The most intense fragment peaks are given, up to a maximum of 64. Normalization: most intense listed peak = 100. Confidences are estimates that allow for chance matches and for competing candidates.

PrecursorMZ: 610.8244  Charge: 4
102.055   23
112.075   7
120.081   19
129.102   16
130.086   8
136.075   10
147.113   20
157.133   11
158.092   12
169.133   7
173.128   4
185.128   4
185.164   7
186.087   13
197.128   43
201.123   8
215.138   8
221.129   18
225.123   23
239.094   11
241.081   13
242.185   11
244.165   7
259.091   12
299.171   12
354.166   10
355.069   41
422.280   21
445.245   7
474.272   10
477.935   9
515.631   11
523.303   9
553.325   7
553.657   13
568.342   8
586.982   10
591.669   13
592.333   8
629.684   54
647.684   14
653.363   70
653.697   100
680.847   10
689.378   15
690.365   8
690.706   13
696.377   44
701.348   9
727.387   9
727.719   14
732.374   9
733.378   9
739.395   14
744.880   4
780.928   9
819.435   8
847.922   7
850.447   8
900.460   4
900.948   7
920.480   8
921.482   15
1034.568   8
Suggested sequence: (-17.03)-QLEEANDLLRTESDTAVRLRK
Assignment confidence: 0.99
Modified residues: cyclisation to pyroglutamate on the N-terminus; Matched intensity: 52%; Organism: Homo sapiens; Order not shown by the fragments: Q1-L2, R10-E12, S13-D14, T15-R20
Labelled peaks:
- 102.055: Imm-E
- 129.102: y1-H2O
- 130.086: y1-NH3
- 147.113: y1
- 197.128: a2
- 225.123: b2
- 354.166: b3
- 422.280: y7²⁺
- 477.935: y12³⁺
- 515.631: y13³⁺
- 523.303: y9²⁺
- 553.325: y14³⁺
- 553.657: y14³⁺ 13C
- 591.669: y15³⁺
- 629.684: y16³⁺
- 653.363: y17³⁺
- 653.697: y17³⁺ 13C
- 696.377: y18³⁺
- 739.395: y19³⁺

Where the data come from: Sampled organism(s): Homo sapiens. Recorded for this sample: material: colorectal tissue, microdissected cells (FFPE); clinical group: normal mucosa. Cleaved with trypsin. Fragmentation = HCD.